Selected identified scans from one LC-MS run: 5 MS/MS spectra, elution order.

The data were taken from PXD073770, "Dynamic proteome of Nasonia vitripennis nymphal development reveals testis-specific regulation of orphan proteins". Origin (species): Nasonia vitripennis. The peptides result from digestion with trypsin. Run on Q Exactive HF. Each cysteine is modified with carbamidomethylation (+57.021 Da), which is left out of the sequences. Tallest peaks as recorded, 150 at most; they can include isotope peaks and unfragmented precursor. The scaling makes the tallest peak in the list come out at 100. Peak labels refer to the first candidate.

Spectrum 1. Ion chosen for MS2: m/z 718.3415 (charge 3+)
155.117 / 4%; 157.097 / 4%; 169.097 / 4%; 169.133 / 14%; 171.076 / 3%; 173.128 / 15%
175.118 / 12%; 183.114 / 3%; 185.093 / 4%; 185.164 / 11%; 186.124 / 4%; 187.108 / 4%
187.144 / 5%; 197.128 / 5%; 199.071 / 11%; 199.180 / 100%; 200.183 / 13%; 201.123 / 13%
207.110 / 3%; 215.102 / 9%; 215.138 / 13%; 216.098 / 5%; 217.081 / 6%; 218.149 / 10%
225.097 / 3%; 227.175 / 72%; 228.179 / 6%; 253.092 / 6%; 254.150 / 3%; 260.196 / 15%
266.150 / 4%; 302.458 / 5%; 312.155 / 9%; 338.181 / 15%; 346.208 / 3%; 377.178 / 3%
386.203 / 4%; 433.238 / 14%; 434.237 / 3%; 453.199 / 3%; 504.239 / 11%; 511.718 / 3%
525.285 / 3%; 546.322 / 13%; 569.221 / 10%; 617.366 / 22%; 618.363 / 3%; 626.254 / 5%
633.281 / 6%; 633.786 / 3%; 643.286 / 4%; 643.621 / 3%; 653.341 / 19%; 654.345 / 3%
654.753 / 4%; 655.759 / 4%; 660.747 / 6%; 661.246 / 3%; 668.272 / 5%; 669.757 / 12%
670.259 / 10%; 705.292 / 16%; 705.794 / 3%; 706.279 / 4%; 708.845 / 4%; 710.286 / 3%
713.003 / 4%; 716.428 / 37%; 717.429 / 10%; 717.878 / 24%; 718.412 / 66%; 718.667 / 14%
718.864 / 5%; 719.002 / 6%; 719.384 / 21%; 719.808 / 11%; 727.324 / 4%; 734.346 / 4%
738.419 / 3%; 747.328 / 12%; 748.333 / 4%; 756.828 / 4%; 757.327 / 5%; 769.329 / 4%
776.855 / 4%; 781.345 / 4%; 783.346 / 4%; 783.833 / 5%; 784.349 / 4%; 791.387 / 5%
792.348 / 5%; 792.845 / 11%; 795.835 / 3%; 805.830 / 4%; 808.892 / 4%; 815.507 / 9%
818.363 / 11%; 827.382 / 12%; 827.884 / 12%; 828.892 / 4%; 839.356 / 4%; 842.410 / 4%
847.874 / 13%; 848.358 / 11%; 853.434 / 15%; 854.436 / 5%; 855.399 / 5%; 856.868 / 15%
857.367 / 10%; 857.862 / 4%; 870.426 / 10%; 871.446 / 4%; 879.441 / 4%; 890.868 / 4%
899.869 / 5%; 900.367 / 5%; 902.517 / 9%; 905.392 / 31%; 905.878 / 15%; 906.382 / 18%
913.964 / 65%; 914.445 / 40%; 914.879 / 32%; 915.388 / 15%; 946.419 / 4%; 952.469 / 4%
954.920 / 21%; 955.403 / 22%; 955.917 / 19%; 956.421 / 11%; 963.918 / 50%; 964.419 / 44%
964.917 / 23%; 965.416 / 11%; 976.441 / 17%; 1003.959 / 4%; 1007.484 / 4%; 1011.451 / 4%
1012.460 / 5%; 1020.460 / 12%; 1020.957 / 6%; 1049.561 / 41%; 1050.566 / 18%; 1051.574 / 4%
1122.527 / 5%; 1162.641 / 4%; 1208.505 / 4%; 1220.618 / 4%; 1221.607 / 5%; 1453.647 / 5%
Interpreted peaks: 169.097: int(SV-H2O), 187.108: int(SV), 199.180: a2, 200.183: a2 M+1, 201.123: y2-NH3, 215.102: int(VD), 216.098: int(SQ), 218.149: y2, 227.175: b2, 228.179: b2 M+1, 346.208: y3, 433.238: y4, 546.322: y5, 617.366: y6, 716.428: y7, 717.429: y7 M+1, 756.828: y14++, 757.327: y14++ M+1, 783.346: y15-H2O++, 783.833: y15-NH3++, 792.348: y15++, 815.507: y8, 847.874: y16-H2O++, 848.358: y16-NH3++, 856.868: y16++, 857.367: y16++ M+1, 857.862: y16++ M+2, 902.517: y9, 905.392: y17-H2O++, 905.878: y17-NH3++, 906.382: y17-NH3++ M+1, 954.920: y18-H2O++, 955.403: y18-NH3++, 963.918: y18++, 964.419: y18++ M+1, 964.917: y18++ M+2, 965.416: y18++ M+3, 1011.451: y19-H2O++, 1020.460: y19++, 1020.957: y19++ M+1
Interpretation: LLVDEANNDDNSVVALSQAK with a potassium ion in place of a proton (+37.956 Da) (unlocalised)
Confidence: highly likely

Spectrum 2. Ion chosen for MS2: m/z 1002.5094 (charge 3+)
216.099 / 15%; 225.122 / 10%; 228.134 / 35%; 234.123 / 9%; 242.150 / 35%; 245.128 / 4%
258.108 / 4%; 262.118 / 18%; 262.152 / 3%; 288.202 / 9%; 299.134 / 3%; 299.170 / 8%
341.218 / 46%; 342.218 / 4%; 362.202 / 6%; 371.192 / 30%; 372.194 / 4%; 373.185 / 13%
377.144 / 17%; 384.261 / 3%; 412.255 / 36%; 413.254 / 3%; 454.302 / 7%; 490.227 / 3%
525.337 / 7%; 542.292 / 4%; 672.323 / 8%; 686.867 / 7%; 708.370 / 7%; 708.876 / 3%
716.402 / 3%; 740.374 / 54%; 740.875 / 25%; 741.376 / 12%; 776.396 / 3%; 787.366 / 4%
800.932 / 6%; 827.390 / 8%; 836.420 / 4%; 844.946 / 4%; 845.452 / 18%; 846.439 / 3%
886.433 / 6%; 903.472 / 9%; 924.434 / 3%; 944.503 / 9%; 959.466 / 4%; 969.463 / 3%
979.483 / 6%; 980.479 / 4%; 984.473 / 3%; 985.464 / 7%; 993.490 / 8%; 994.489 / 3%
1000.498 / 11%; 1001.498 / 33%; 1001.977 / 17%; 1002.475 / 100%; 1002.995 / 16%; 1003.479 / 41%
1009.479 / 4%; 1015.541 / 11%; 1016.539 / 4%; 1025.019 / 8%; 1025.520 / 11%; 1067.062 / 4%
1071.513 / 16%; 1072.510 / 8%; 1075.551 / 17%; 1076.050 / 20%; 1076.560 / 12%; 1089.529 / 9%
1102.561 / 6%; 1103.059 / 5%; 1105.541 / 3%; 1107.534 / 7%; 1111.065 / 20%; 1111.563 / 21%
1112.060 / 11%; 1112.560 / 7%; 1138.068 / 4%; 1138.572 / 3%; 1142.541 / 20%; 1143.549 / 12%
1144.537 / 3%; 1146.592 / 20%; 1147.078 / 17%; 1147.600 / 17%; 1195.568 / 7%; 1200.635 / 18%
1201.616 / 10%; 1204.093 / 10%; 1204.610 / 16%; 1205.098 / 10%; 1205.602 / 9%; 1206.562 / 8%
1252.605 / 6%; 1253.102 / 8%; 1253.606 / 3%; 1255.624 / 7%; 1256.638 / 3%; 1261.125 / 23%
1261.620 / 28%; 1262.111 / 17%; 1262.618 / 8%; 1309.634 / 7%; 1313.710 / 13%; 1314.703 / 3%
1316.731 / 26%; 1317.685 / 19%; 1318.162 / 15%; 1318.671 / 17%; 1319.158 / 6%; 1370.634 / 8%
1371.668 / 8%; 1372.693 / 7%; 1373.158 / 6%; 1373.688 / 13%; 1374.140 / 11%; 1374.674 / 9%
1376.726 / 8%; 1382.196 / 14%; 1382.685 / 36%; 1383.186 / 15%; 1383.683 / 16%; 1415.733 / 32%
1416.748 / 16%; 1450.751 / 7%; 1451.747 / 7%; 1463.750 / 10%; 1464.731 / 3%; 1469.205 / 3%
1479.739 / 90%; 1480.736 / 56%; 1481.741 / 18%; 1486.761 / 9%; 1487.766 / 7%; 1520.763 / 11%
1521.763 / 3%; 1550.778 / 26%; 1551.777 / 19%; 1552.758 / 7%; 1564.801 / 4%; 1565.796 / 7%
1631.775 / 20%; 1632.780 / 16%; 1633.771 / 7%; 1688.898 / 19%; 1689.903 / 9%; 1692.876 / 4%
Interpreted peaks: 225.122: b2-NH3, 228.134: int(VAG), 242.150: b2, 258.108: int(DAA), 288.202: y2, 299.170: int(LNA), 341.218: int(VAGI), 342.218: int(VAGI) M+1, 371.192: b3, 372.194: b3 M+1, 716.402: y7, 845.452: y8, 903.472: y17++, 944.503: y9, 1015.541: y10, 1016.539: y10 M+1, 1025.019: y19++, 1025.520: y19++ M+1, 1071.513: b20-H2O++, 1075.551: y20++, 1076.050: y20++ M+1, 1076.560: y20++ M+2, 1102.561: y21-NH3++, 1103.059: y21-NH3++ M+1, 1111.065: y21++, 1111.563: y21++ M+1, 1112.060: y21++ M+2, 1112.560: y21++ M+3, 1138.068: y22-NH3++, 1138.572: y22-NH3++ M+1, 1146.592: y22++, 1195.568: y23-NH3++, 1200.635: y12, 1204.093: y23++, 1252.605: y24-NH3++, 1253.102: y24-NH3++ M+1, 1253.606: y24-NH3++ M+2, 1261.125: y24++, 1261.620: y24++ M+1, 1262.111: y24++ M+2, 1262.618: y24++ M+3, 1313.710: y13, 1314.703: y13 M+1, 1317.685: y25++, 1373.158: y26-H2O++, 1373.688: y26-NH3++, 1382.196: y26++, 1382.685: y26++ M+1, 1383.186: y26++ M+2, 1383.683: y26++ M+3, 1450.751: y14, 1451.747: y14 M+1, 1564.801: y15, 1565.796: y15 M+1, 1692.876: y16
Interpretation: LQELNDAATNEIQNHLNAAVENSVAGIR at M+1
Confidence: almost certain
Share of listed intensity explained: 36%

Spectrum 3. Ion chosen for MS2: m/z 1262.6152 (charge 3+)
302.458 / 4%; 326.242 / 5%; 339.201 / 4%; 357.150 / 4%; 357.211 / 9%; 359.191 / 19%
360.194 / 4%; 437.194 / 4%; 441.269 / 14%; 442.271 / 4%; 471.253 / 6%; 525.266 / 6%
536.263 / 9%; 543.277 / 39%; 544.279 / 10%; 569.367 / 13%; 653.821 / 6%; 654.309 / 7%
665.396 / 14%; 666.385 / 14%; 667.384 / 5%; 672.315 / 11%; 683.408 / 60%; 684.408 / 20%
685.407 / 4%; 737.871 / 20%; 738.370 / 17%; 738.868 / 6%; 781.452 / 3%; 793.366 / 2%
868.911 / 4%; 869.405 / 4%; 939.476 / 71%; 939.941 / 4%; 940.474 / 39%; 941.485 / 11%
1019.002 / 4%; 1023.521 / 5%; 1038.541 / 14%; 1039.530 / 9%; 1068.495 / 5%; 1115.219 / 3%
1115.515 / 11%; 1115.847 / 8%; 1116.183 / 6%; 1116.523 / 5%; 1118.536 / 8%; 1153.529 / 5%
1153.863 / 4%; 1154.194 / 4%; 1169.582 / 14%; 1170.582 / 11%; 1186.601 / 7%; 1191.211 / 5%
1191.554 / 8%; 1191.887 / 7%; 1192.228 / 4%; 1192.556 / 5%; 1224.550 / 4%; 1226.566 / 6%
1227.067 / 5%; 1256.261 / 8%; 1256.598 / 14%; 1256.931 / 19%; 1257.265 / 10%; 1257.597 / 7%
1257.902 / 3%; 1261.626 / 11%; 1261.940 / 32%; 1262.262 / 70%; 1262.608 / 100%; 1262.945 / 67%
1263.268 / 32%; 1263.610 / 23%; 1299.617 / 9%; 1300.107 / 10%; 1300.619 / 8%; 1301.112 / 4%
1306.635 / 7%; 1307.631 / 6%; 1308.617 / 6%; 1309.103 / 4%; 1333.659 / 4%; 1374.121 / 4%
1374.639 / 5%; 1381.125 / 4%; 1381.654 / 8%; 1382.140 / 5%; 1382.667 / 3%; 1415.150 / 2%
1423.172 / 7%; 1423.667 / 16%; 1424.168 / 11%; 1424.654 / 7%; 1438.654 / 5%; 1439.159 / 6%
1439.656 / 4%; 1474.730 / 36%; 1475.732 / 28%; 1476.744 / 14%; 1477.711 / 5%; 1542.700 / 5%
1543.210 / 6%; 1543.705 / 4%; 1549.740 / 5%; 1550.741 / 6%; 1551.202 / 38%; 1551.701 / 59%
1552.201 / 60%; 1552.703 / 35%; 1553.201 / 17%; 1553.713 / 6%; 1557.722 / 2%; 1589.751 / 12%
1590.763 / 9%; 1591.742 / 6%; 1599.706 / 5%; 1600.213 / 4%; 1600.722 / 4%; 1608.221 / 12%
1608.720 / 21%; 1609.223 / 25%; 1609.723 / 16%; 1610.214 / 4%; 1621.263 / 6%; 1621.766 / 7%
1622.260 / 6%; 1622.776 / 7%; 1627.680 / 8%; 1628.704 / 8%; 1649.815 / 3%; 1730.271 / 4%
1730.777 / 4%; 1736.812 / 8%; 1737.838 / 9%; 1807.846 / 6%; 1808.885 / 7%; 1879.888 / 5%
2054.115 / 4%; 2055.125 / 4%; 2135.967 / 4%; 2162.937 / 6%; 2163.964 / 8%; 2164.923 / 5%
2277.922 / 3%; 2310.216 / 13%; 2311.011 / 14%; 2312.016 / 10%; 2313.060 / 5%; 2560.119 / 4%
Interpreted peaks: 326.242: b3, 357.211: int(LDK), 359.191: y3, 360.194: y3 M+1, 437.194: int(PAHM), 441.269: b4, 442.271: b4 M+1, 471.253: int(LDKN), 525.266: y5-H2O, 536.263: int(PAHMV), 543.277: y5, 544.279: y5 M+1, 569.367: b5, 653.821: y12++, 654.309: y6-H2O, 665.396: b6-H2O, 666.385: b6-NH3, 667.384: b6-NH3 M+1, 672.315: y6, 683.408: b6, 684.408: b6 M+1, 685.407: b6 M+2, 737.871: y14++, 738.370: y14++ M+1, 738.868: y14++ M+2, 868.911: y16++, 939.476: y9, 939.941: y18++, 940.474: y9 M+1, 941.485: y9 M+2, 1023.521: b9, 1038.541: y10, 1068.495: y20++, 1153.529: y31+++, 1153.863: y31+++ M+1, 1154.194: y31+++ M+2, 1169.582: y11, 1170.582: y11 M+1, 1186.601: b10, 1191.211: y32+++, 1191.554: y32+++ M+1, 1191.887: y32+++ M+2, 1192.228: y32+++ M+3, 1256.261: prec-NH3+++, 1256.598: prec-NH3+++ M+1, 1256.931: prec-NH3+++ M+2, 1257.265: prec-NH3+++ M+3, 1261.940: prec+++, 1299.617: y24++, 1300.107: y24++ M+1, 1300.619: y24++ M+2, 1301.112: y24++ M+3, 1306.635: y12, 1307.631: y12 M+1, 1333.659: b11, 1381.125: y25++, 1423.172: b25++, 1423.667: b25++ M+1, 1424.168: b25++ M+2, 1474.730: y14, 1475.732: y14 M+1, 1476.744: y14 M+2, 1542.700: y28-NH3++, 1543.210: y28-NH3++ M+1, 1543.705: y28-NH3++ M+2, 1549.740: b13, 1550.741: b13 M+1, 1551.202: y28++, 1551.701: y28++ M+1, 1552.201: y28++ M+2, 1552.703: y28++ M+3, 1589.751: y15, 1590.763: y15 M+1, 1599.706: y29-NH3++, 1600.213: y29-NH3++ M+1, 1600.722: y29-NH3++ M+2, 1608.221: y29++, 1608.720: y29++ M+1, 1609.223: y29++ M+2, 1609.723: y29++ M+3, 1621.263: b29++, 1621.766: b29++ M+1, 1622.260: b29++ M+2, 1736.812: y16, 1807.846: y17, 2135.967: y20
Interpretation: LVLDKNPENYFTDVEQAAFDPAHMVPGIEPSPDK at M+2
Confidence: almost certain
Share of listed intensity explained: 64%

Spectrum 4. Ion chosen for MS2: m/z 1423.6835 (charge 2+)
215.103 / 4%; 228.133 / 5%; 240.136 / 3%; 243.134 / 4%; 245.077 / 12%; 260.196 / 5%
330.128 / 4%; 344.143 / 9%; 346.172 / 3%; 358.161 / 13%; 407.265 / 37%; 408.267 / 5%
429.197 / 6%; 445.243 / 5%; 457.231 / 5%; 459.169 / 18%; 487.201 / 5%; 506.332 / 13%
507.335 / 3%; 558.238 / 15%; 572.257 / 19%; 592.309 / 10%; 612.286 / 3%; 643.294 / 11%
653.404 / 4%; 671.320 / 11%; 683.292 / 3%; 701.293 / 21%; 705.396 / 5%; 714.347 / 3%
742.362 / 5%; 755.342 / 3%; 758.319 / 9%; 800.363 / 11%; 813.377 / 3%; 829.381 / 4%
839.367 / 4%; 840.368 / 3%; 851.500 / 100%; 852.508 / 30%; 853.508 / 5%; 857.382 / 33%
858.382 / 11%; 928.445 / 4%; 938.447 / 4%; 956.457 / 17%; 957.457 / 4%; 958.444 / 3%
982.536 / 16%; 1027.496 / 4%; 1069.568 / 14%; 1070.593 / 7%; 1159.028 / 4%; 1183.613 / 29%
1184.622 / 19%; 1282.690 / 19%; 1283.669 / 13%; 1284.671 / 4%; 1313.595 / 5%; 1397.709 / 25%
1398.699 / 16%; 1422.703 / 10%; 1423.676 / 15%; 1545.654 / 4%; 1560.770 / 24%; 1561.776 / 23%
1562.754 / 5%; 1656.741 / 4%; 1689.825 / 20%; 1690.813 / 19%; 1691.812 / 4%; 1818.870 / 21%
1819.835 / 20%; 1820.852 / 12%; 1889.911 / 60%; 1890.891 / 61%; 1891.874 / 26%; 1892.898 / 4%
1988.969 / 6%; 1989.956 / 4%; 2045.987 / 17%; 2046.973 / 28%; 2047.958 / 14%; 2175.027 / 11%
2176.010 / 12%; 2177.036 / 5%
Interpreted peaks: 215.103: b2, 228.133: int(GVA), 243.134: int(EL), 245.077: int(DE), 260.196: y2, 330.128: int(DVD), 344.143: int(VDE), 358.161: int(DEL), 407.265: y3, 408.267: y3 M+1, 429.197: b4, 445.243: int(PTFV), 457.231: int(VDEL), 459.169: int(DVDE), 487.201: int(DELE), 506.332: y4, 507.335: y4 M+1, 558.238: b5, 592.309: int(PTFVF), 653.404: y5, 671.320: b6, 705.396: int(PTFVFI), 800.363: b7, 839.367: b8-H2O, 840.368: b8-H2O M+1, 851.500: y7, 852.508: y7 M+1, 853.508: y7 M+2, 857.382: b8, 858.382: b8 M+1, 938.447: b9-H2O, 956.457: b9, 957.457: b9 M+1, 982.536: y8, 1027.496: b10, 1069.568: y9, 1183.613: y10, 1184.622: y10 M+1, 1282.690: y11, 1397.709: y12, 1545.654: b14-H2O, 1560.770: y13, 1561.776: y13 M+1, 1689.825: y14, 1818.870: y15, 1889.911: y16, 1988.969: y17, 1989.956: y17 M+1, 2045.987: y18, 2175.027: y19
Interpretation: VDVDELEGVAEEYDVNSMPTFVFIK at M+1
Confidence: almost certain
Share of listed intensity explained: 66%

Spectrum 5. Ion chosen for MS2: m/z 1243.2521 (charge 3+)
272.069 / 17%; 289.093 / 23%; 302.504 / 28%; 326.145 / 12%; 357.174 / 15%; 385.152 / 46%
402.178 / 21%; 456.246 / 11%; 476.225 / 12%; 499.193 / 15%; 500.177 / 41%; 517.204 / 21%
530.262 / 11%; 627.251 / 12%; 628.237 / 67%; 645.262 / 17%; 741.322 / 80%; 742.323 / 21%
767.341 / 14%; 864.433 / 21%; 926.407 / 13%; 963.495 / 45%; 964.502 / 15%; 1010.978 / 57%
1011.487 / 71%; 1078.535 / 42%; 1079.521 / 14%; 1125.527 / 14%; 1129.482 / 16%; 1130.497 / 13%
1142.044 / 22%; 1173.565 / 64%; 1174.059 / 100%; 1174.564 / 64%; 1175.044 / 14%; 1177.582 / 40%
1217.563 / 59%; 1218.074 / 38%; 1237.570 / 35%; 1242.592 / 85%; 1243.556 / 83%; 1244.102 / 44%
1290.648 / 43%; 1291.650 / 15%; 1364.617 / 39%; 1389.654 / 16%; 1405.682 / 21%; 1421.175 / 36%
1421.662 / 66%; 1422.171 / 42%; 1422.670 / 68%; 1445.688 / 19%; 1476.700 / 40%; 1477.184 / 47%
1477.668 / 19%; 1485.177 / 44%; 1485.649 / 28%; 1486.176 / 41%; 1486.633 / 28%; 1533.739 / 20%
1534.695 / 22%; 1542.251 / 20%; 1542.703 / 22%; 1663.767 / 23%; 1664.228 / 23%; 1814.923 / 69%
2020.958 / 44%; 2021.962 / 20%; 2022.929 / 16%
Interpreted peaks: 272.069: b2-NH3, 289.093: b2, 326.145: int(PNN), 357.174: int(IDQ), 385.152: b3-NH3, 402.178: b3, 476.225: y3, 499.193: b4-H2O, 500.177: b4-NH3, 517.204: b4, 627.251: b5-H2O, 628.237: b5-NH3, 645.262: b5, 741.322: b6-NH3, 742.323: b6-NH3 M+1, 864.433: y6, 926.407: b8-NH3, 963.495: y7, 964.502: y7 M+1, 1010.978: y16++, 1011.487: y16++ M+1, 1078.535: y8, 1129.482: b10-H2O, 1173.565: y19++, 1174.059: y19++ M+1, 1174.564: y19++ M+2, 1177.582: y9, 1364.617: b12-NH3, 1405.682: y11, 1421.175: y24++, 1476.700: y25-NH3++, 1485.177: y25++, 1533.739: y12, 2020.958: y16, 2021.962: y16 M+1
Interpretation: QCIDQIQGGFFSPNNPNEFQDIVDVLM[Oxidation]KWDR at M+1
Confidence: highly likely
Share of listed intensity explained: 53%